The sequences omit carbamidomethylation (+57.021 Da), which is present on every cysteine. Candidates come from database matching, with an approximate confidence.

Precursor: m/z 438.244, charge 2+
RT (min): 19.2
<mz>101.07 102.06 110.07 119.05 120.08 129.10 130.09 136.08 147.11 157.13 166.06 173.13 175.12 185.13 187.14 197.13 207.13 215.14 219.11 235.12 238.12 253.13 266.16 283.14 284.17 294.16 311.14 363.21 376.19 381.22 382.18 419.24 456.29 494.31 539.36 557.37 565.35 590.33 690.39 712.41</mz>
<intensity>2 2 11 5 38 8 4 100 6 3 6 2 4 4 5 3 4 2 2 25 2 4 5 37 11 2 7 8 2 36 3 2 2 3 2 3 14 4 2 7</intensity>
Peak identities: 110.07: imm. H, 120.08: imm. F, 129.10: y1-H2O, 130.09: y1-NH3, 136.08: imm. Y, 147.11: y1, 157.13: int AL-CO, 185.13: int AL, 207.13: int PH-CO, 219.11: int FA, 235.12: int PH, 266.16: y2-H2O, 283.14: a2, 284.17: y2, 311.14: b2, 363.21: y3-H2O, 381.22: y3, 382.18: b3, 419.24: int ALPH, 494.31: y4, 565.35: y5, 712.41: y6
Potential peptides: {"YFALPHK": "99%"}
PTMs: none
Chemical formula: C44H62N10O9
Calculated monoisotopic mass: 874.4701 Da
Share of listed intensity explained: 86%
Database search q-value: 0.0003
Protein match: Terminal uridylyltransferase 7 (TUT7, Q5VYS8)
Protein's organism: Homo sapiens
Precursor neutral mass: 874.473 Da
Order not shown by the fragments: none

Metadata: Material from Homo sapiens was analysed. Conditions of this sample: strain: 5-8F nasopharyngeal carcinoma cell line; material: cell lysate; health: nasopharyngeal carcinoma; extract: anti-EphA2 co-immunoprecipitate, SDS-PAGE in-gel tryptic digest. Protein cleavage by trypsin. Instrument used: Q Exactive. Fragmentation used: HCD.